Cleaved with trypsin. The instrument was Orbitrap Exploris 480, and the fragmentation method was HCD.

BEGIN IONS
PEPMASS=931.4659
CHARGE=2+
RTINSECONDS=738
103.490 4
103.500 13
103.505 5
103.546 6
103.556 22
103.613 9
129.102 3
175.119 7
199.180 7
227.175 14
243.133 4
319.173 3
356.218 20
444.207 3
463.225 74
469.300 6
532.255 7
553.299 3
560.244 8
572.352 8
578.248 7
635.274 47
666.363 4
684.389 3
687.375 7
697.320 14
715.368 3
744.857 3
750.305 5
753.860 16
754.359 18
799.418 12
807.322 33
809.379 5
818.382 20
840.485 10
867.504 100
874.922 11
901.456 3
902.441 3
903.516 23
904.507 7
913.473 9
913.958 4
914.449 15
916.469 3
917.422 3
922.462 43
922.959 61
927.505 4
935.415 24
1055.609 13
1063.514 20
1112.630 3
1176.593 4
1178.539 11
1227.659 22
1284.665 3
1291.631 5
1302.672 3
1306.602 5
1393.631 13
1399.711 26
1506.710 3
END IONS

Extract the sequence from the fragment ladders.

Precursor m/z 931.4659 at 2+ works out to 1860.917 Da neutral mass.

y ladder as read from the C-terminus, with water plus a proton (19.018) as the base:
y1 175.119: +156.101 = R
y3 319.173: +144.054 = a gap that may be G + S (this step gives no order)
y5 463.225: +144.052 = a gap that may be G + S (this step gives no order)
y6 578.248: +115.023 = possibly D
y7 635.274: +57.026 = G
y8 750.305: +115.031 = D
y9 807.322: +57.017 = G
y10 935.415: +128.093 = K
y11 1063.514: +128.099 = K
y12 1178.539: +115.025 = D
y13 1306.602: +128.063 = Q
y14 1393.631: +87.029 = S
y15 1506.710: +113.079 = L/I
Gap between the last y ion and the whole peptide (MH+): 355.21 = unidentified residues

For the b series, read from the N-terminus and start from a proton (1.007):
b2 227.175: +226.168 = possibly L/I + L/I
b3 356.218: +129.043 = E
b4 469.300: +113.082 = L/I
b6 684.389: +215.089 = a gap that may be N + T, or Q + S (this step gives no order)
b7 799.418: +115.029 = D
b8 927.505: +128.087 = K
b9 1055.609: +128.104 = K
b10 1112.630: +57.021 = G
b11 1227.659: +115.029 = D
b12 1284.665: +57.006 = G
b13 1399.711: +115.046 = possibly D

The steps fix {226.168}ELSQDKKGDG{115.046}{144.052}{144.054}R, where a mass stands for residues that they leave open. Each L may be isoleucine.

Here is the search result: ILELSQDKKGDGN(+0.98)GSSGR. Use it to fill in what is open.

The gap of 226.168 is IL, calculated 226.168.
The gap of 115.046 is N(+0.98), calculated 115.027.
The gap of 144.052 is GS, calculated 144.053.
The gap of 144.054 is SG, calculated 144.053.
The whole peptide comes to 1860.918 Da, against 1860.917 measured.

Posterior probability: 0.99
Peak annotations: 175.12 [y1+ +R]; 319.17 [y3+ +SG]; 463.23 [y5+ +GS]; 578.25 [y6+ +N(+0.98)]; 635.27 [y7+ +G]; 750.31 [y8+ +D]; 807.32 [y9+ +G]; 935.42 [y10+ +K]; 1063.51 [y11+ +K]; 532.26 [y11++]; 1178.54 [y12+ +D]; 1306.60 [y13+ +Q]; 1393.63 [y14+ +S]; 697.32 [y14++]; 1506.71 [y15+ +L]; 753.86 [y15++]; 818.38 [y16++ +E]; 874.92 [y17++ +L]; 227.18 [b2+ +IL]; 356.22 [b3+ +E]; 469.30 [b4+ +L]; 684.39 [b6+ +SQ]; 799.42 [b7+ +D]; 927.51 [b8+ +K]; 1055.61 [b9+ +K]; 1112.63 [b10+ +G]; 1227.66 [b11+ +D]; 1284.67 [b12+ +G]; 1399.71 [b13+ +N(+0.98)]; 560.24 [y6-H2O+]; 744.86 [y15-H2O++]; 809.38 [y16-H2O++]; 199.18 [a2+]; 922.46 [precursor-H2O++]; 922.96 [precursor-NH3++]; 243.13 [int LE]; 444.21 [int LSQD]; 754.36 [y15++ 13C]